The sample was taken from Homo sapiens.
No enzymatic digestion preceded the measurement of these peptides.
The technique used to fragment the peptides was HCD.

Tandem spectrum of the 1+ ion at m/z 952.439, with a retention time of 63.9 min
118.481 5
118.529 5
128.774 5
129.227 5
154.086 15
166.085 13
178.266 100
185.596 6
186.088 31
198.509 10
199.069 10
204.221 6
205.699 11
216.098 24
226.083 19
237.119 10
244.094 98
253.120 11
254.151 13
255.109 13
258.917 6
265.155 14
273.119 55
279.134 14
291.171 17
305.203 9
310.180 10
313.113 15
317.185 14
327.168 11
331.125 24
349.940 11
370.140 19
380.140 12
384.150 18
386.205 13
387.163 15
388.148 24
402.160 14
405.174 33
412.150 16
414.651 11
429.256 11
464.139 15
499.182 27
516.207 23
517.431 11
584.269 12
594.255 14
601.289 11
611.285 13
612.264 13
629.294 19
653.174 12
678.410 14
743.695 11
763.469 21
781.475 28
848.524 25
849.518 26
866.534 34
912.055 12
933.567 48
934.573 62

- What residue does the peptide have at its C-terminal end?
  That is phenylalanine (F).

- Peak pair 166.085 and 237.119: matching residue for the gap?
  Observed difference: 71.034. Matching residue: alanine (A). Residue mass: 71.037.

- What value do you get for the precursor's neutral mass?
  951.432 Da = 1 × (m/z − 1.00728).

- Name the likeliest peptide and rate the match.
  1. NESGQLSAF | near certain

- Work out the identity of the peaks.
  y1 (166.085), y2 (237.119), b2 (244.094), b3 (331.125), b4 (388.148), b5 (516.207), b6 (629.294), b4-H2O (370.140), b5-NH3 (499.182), b6-H2O (611.285), b6-NH3 (612.264), a2 (216.098), internal SGQ-H2O (255.109), internal SGQ (273.119), internal SGQL (386.205), internal ESGQ (402.160)

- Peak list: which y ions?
  y1 and y2.